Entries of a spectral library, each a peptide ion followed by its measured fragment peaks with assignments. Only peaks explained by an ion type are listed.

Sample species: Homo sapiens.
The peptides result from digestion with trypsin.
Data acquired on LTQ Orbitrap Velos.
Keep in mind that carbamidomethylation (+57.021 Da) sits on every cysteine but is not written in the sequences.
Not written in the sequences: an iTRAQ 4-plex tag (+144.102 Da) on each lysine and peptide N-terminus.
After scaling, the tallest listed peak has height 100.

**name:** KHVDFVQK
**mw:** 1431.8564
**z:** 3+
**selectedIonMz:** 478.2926
Mass  Int. [%]  annotation
110.0715  39  immonium H
120.0811  4  immonium F
145.1084  18  intact tag
277.6879  26  b2++
291.2162  58  y1+
327.2224  14  b3++
384.7357  100  b4++
401.2656  16  y2-H2O+
402.2478  37  y2-NH3+
419.2756  24  y2+
458.2695  19  b5++
472.2946  4  prec-H2O+++
507.8069  5  b6++
518.3449  21  y3+
554.3673  12  b2+
665.4133  27  y4+
768.4667  7  b4+
780.4395  25  y5+
879.5107  4  y6+
END
Confidence: near certain

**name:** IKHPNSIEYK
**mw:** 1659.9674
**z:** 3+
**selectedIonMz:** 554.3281
Mass  Int. [%]  annotation
110.0713  26  immonium H
145.1081  33  intact tag
184.1084  7  int PN-CO
212.1036  34  int PN
281.1256  10  int PNS-H2O
291.2157  61  y1+
299.1354  12  int PNS
334.2293  11  b3++
382.2691  8  int KH-CO
410.2652  7  int KH
439.7773  60  b5++
454.2798  100  y2+
474.2877  59  b6-H2O++
483.2966  21  b6++
488.7627  8  y7-H2O++
497.7712  26  y7++
502.3981  6  a2+
530.3916  37  b2+
530.8300  11  b7-H2O++
548.3264  17  prec-H2O+++
548.6562  38  prec-NH3+++
565.3118  44  y3-H2O+
583.3227  93  y3+
604.3609  14  b8++
639.4564  50  a3+
667.4514  65  b3+
696.4075  30  y4+
702.3986  11  y9++
765.4299  7  y5-H2O+
783.4392  54  y5+
897.4824  20  y6+
994.5379  8  y7+
END
Confidence: near certain

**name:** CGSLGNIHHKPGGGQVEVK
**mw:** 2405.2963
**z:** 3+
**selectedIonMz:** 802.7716
Mass  Int. [%]  annotation
110.0716  23  immonium H
145.1080  27  intact tag
277.1470  18  a1+
291.2164  59  y1+
305.1421  20  b1+
390.2859  32  y2+
410.2664  6  int HK
431.1870  6  b3-H2O+
449.1965  8  b3+
492.2499  6  b8++
496.2514  8  int PGGGQV
501.3170  8  y3-H2O+
507.7891  9  y9++
519.3283  22  y3+
534.2855  6  a4+
544.2691  9  b4-H2O+
560.7788  8  b9++
562.2795  11  b4+
618.3954  11  y4+
619.3085  7  b5+
643.8913  34  y10++
687.8784  5  b10-H2O++
696.8783  100  b10++
712.4215  33  y11++
733.3459  49  b6+
780.9508  16  y12++
796.7734  10  prec-H2O+++
797.1060  19  prec-NH3+++
818.4407  8  a7+
819.4330  5  a7+ isotope
846.4305  48  b7+
860.5013  8  y7+
917.5239  14  y8+
923.0259  10  y15++
955.4925  9  a8+
983.4901  26  b8+
996.5652  5  y9-H2O+
997.5693  6  y9-H2O+ isotope
1009.0280  7  b17++
1009.5287  11  b17++ isotope
1014.5756  84  y9+
1120.5544  6  b9+
1286.7660  12  y10+
END
Confidence: near certain

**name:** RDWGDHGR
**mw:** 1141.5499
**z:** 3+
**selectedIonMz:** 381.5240
Mass  Int. [%]  annotation
110.0712  100  immonium H
112.0870  14  immonium R-NH3
145.1070  15  intact tag
151.1090  15  b1++
157.1083  7  y1-H2O+
158.0922  15  y1-NH3+
159.0916  31  immonium W
175.1191  58  y1+
185.1034  47  y3++
195.0886  6  int HG
208.6227  48  b2++
215.1143  7  y2-NH3+
232.1407  49  y2+
330.1737  8  b4++
355.6544  18  y6-NH3++
369.1995  63  y3+
370.2078  7  y3+ isotope
375.5217  14  prec-H2O+++
375.8504  17  prec-NH3+++
387.6869  69  b5++
399.2133  14  b2-NH3+
416.2341  18  b2+
456.2141  12  b6++
484.2263  15  y4+
541.2484  15  y5+
642.3060  6  b4-NH3+
727.3253  14  y6+
774.3660  25  b5+
775.3594  8  b5+ isotope
END
Confidence: near certain

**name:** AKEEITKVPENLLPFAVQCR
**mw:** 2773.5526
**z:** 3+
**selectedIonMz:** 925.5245
Mass  Int. [%]  annotation
145.1075  8  intact tag
175.1189  7  y1+
227.1019  3  int PE
341.1456  8  int PEN
402.2469  5  int KE
439.2206  5  y7++
454.2294  10  int PENL
463.2061  5  y3+
488.3452  7  b2+
562.2766  5  y4+
567.3126  4  int PENLL
607.8776  21  b7-H2O++
616.3840  20  int EITK
616.8832  100  b7++
633.3149  8  y5+
666.4167  88  b8++
746.4285  15  b4+
779.4653  15  b10++
780.3808  6  y6+
836.4866  41  b11++
859.5182  9  b5+
860.4103  6  y7-NH3+
877.4340  99  y7+
893.0286  34  b12++
919.5279  3  prec-H2O+++
919.8485  8  prec-NH3+++
942.5472  4  b6-H2O+
949.5680  18  b13++
990.5182  13  y8+
1103.5956  3  y9+
1217.6453  10  y10+
1232.7543  5  b7+
1331.8250  14  b8+
1443.7415  41  y12+
END
Confidence: near certain